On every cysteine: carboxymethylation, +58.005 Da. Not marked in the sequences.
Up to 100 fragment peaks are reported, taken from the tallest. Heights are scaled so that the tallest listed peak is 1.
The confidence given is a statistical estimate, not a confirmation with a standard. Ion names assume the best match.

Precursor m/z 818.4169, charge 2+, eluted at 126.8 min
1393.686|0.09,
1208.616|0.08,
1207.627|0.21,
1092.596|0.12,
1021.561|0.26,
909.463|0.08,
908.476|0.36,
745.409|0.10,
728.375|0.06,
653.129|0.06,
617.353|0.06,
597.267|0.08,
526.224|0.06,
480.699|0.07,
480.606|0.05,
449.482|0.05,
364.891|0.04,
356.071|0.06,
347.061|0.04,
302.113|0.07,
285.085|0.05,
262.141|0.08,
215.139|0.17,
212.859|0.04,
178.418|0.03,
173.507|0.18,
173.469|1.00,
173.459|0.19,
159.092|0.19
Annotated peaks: 262.141 [y2 +DK], 617.353 [y5 +LEI], 745.409 [y6 +Q], 908.476 [y7 +Y], 1021.561 [y8 +L], 1092.596 [y9 +A], 1207.627 [y10 +D], 597.267 [b5-H2O], 215.139 [a2], 302.113 [int WD], 159.092 [Imm-W]
First choice: ELWDALYQLEIDK
How sure: near certain, 99%
Mods: none
Precursor mass error: +0.0 ppm
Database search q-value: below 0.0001
Observed mass: 1634.819 Da

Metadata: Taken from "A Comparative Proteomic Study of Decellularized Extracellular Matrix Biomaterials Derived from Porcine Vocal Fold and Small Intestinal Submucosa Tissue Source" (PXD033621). Organism of origin: Sus scrofa. Recorded for this sample: material: vocal fold; treatment: native (not decellularized). The protein sample was treated with trypsin for digestion. Which instrument? Orbitrap Fusion.